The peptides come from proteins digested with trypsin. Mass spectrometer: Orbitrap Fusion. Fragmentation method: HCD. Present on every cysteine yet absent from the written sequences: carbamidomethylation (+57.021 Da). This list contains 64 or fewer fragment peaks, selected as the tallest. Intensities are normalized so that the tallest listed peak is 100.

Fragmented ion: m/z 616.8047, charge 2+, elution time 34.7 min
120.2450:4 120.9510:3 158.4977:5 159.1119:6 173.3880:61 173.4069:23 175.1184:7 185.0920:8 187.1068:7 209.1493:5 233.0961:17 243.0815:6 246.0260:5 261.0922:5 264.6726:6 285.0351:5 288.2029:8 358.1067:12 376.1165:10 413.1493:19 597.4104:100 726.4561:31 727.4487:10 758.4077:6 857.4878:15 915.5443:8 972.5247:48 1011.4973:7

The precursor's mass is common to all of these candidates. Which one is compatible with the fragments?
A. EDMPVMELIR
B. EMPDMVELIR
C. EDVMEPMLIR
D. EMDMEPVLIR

It's D: EMDMEPVLIR. Matched b and y ions stand at 4 for A, 4 for B, 2 for C and 8 for D.

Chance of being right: 99%
Assigned peaks:
597.4104 → y5+
972.5247 → y8+
726.4561 → y6+
233.0961 → a2+
857.4878 → y7+
358.1067 → b3-H2O+
376.1165 → b3+
288.2029 → y2+
175.1184 → y1+
243.0815 → b2-H2O+
261.0922 → b2+